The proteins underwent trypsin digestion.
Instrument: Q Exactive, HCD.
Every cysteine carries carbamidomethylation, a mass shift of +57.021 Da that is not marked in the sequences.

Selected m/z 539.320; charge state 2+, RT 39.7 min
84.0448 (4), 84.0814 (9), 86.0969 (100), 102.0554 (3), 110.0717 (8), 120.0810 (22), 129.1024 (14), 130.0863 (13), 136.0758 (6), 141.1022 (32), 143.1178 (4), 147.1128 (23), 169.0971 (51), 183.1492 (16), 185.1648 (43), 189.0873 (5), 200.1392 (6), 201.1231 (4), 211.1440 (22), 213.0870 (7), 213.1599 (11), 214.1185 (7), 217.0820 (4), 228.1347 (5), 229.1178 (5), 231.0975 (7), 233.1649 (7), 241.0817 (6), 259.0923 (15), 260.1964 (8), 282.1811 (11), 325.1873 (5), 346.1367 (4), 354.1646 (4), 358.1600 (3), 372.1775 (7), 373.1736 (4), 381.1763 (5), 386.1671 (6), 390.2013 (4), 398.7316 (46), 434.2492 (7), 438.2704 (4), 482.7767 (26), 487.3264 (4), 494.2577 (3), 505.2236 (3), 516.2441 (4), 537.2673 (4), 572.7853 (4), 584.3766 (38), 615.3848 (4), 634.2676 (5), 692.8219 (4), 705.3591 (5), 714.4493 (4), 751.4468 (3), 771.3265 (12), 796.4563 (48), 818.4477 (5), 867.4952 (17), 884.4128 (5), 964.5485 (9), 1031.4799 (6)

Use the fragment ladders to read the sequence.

The precursor appears at m/z 539.320 with charge 2+; its neutral mass is 1076.625 Da.

The y series is read from the C-terminus and starts from water plus a proton (19.018):
y1 147.1128: +128.0950 = K
y2 260.1964: +113.0836 = L/I
y4 487.3264: +227.1300 = a mass that would fit A + R, or L/I + N, or Q + V
y5 584.3766: +97.0502 = P
y7 796.4563: +212.0797 = a mass that would fit D + P
y8 867.4952: +71.0389 = A
y9 964.5485: +97.0533 = P
From the end of the y ladder to the whole peptide (MH+): 113.08 = L/I

b series | from N-terminus | start H+ (1.007):
b2 211.1440: +210.1367 = a mass that would fit L/I + P
b3 282.1811: +71.0371 = A
b5 494.2577: +212.0766 = a mass that would fit D + P
b7 705.3591: +211.1014 = a mass that would fit N + P
b8 818.4477: +113.0886 = L/I
Gap between the last b ion and the whole peptide (MH+, less water): 241.17 = a mass that would fit K + L/I

Between the cleavages of b 705.3591 and y 487.3264, by the precursor mass: 114.05 = N

Sequence with mass gaps: LPA{212.0766}PNLLK. Each L may be isoleucine.

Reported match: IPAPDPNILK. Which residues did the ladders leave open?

PD accounts for the 212.0766 gap (calc. 212.080).
Its calculated mass is 1076.623 Da, and the precursor gives 1076.625.

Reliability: 0.99
Ion assignments:
m/z 147.1128: y1
m/z 260.1964: y2
m/z 487.3264: y4
m/z 584.3766: y5
m/z 796.4563: y7
m/z 398.7316: y7^2
m/z 867.4952: y8
m/z 434.2492: y8^2
m/z 964.5485: y9
m/z 482.7767: y9^2
m/z 211.1440: b2
m/z 282.1811: b3
m/z 494.2577: b5
m/z 705.3591: b7
m/z 818.4477: b8
m/z 129.1024: y1-18
m/z 130.0863: y1-17
m/z 183.1492: a2
m/z 141.1022: int(PA-28)
m/z 169.0971: int(PA)
m/z 200.1392: int(NI-28)
m/z 213.0870: int(PD)
m/z 228.1347: int(NI)
m/z 325.1873: int(PNI)
m/z 381.1763: int(PAPD)
m/z 438.2704: int(PNIL)
m/z 537.2673: int(PDPNI)
m/z 84.0814: K-17 immonium
m/z 86.0969: L/I immonium